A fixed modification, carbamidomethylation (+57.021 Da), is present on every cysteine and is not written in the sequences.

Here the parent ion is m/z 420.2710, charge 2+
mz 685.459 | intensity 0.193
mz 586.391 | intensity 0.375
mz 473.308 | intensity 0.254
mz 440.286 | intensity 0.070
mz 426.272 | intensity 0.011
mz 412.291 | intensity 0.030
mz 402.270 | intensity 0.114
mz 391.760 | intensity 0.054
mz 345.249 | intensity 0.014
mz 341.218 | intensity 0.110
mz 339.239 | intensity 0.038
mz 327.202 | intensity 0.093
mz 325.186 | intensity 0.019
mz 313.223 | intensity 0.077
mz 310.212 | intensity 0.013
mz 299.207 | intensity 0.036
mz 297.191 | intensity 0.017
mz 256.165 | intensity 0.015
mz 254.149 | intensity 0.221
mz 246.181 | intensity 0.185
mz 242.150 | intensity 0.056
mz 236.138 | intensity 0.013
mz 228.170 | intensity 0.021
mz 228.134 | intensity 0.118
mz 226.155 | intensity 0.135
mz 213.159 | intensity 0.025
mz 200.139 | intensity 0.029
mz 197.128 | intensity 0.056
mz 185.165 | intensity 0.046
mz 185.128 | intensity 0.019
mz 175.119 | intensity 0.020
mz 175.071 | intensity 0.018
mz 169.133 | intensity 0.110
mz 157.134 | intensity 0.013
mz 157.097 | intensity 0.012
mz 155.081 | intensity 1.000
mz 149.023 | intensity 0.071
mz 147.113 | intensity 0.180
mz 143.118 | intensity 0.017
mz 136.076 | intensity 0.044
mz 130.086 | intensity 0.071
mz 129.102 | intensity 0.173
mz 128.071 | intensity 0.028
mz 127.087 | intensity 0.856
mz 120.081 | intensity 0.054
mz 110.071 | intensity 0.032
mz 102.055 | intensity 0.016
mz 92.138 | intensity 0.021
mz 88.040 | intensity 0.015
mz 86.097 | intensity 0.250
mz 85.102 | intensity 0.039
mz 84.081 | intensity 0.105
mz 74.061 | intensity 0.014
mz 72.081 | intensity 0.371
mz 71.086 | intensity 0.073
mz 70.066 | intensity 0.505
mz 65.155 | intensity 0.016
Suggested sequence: GPVIAGVVK
Probability: 0.99
Alternatives: -
Modified residues: none | Molecular formula: C39H70N10O10 | Mass error: -0.2 ppm | Matched intensity: 88% | Bond coverage: 8 of 8 | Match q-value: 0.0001 | Order taken from the database: none
Interpreted peaks:
70.066 immonium P
72.081 immonium V
84.081 immonium K-NH3
86.097 immonium L/I
127.087 a2
129.102 y1-H2O
130.086 y1-NH3
147.113 y1
155.081 b2
157.097 internal GV
157.134 internal IA-CO
169.133 internal PV-CO
185.128 internal IA
185.165 internal VI-CO
197.128 internal PV
213.159 internal VI
226.155 a3
228.134 internal AGV
228.170 y2-H2O
236.138 b3-H2O
242.150 internal IAG
246.181 y2
254.149 b3
256.165 internal GVV
310.212 internal PVI
327.202 internal AGVV
341.218 internal VIAG
345.249 y3
391.760 y8²⁺
402.270 y4
473.308 y5
586.391 y6
685.459 y7

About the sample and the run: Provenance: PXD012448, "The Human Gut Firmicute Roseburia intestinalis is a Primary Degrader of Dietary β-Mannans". The sample was taken from Roseburia intestinalis L1-82. Sample conditions: strain: L1-82; genome: PRJNA30005; medium: YCFA with 0.5% glucose; time: mid-exponential phase. The protein sample was treated with trypsin for digestion. Peptides were fragmented with HCD and the spectra were recorded on Q Exactive.